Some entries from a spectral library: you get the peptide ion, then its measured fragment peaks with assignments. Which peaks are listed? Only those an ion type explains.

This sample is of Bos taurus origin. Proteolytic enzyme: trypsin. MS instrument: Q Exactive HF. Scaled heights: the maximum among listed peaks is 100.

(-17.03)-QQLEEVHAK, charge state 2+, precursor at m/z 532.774
84.0449, 15 "a1"
84.0811, 11 "imm(K-NH3)"
86.0968, 100 "imm(L/I)"
101.0708, 12 "imm(Q)"
102.0552, 6 "imm(E)"
110.0713, 11 "imm(H)"
129.1025, 17 "y1-H2O"
130.0858, 10 "y1-NH3"
147.1126, 16 "y1"
201.1224, 5 "y2-NH3"
212.1030, 12 "a2"
218.1495, 20 "y2"
240.0978, 53 "b2"
325.1880, 14 "a3"
336.1552, 4 "b3-NH3"
347.6787, 4 "y6-H2O^2"
353.1811, 24 "b3"
355.2078, 29 "y3"
372.1757, 6 "int LEE"
413.2233, 10 "y7^2"
437.2132, 5 "int EVHA"
454.2783, 16 "y4"
468.7391, 3 "y8-NH3^2"
482.2214, 6 "b4"
495.2196, 4 "int EEVH"
524.2609, 5 "parent-NH3^2"
565.3083, 7 "y5-H2O"
583.3189, 37 "y5"
611.2716, 3 "b5"
694.3495, 9 "y6-H2O"
712.3604, 38 "y6"
825.4390, 17 "y7"
ID confidence: 99%

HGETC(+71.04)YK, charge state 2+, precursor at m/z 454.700
74.0606, 6 "imm(T)"
84.0449, 19 "imm(E-H2O)"
84.0812, 57 "imm(K-NH3)"
102.0552, 31 "imm(E)"
110.0715, 100 "imm(H)"
129.1024, 80 "y1-H2O"
130.0865, 29 "y1-NH3"
136.0759, 37 "imm(Y)"
147.1123, 30 "y1"
195.0872, 11 "b2"
310.1764, 8 "y2"
324.1280, 5 "b3"
425.1752, 10 "b4"
599.2234, 10 "b5"
771.3265, 17 "y6"
ID confidence: 99%

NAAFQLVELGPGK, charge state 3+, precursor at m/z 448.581
102.0551, 18 "imm(E)"
120.0810, 38 "imm(F)"
129.1021, 35 "y1-H2O"
130.0865, 20 "y1-NH3"
147.1122, 42 "y1"
158.0926, 27 "a2"
186.0880, 55 "b2"
257.1248, 57 "b3"
301.1872, 84 "y3"
358.2081, 92 "y4"
404.1901, 28 "b4"
471.2931, 50 "y5"
532.2531, 33 "b5"
600.3385, 100 "y6"
628.3104, 23 "b6-NH3"
699.3971, 31 "y7"
812.4818, 26 "y8"
ID confidence: 99%

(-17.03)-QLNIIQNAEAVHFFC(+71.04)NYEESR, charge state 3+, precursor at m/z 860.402
197.1286, 14 "a2"
225.1230, 19 "b2"
262.1512, 11 "y2"
339.1659, 100 "b3"
386.1632, 7 "int NAEA"
424.2571, 63 "a4"
452.2481, 33 "b4"
701.7944, 21 "y10^2"
786.8491, 12 "y12^2"
886.8865, 11 "y14^2"
943.9089, 38 "y15^2"
971.3930, 13 "y7"
998.9250, 16 "y16-H2O^2"
999.4281, 48 "y16-NH3^2"
1007.9370, 20 "y16^2"
1064.4889, 41 "y17^2"
1118.4457, 34 "y8"
1265.5084, 30 "y9"
1402.5780, 37 "y10"
1501.6501, 9 "y11"
ID confidence: 99%

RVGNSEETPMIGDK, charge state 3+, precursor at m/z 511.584
112.0866, 16 "imm(R-NH3)"
120.0806, 36 "b2-NH3^2"
129.1022, 75 "y1-H2O"
130.0867, 18 "y1-NH3"
147.1127, 50 "y1"
319.1586, 35 "y3"
330.6723, 36 "y6^2"
427.2444, 31 "b4"
432.2448, 29 "y4"
514.2737, 48 "b5"
563.2831, 27 "y5"
643.3144, 64 "b6"
660.3372, 100 "y6"
772.3530, 48 "b7"
ID confidence: 99%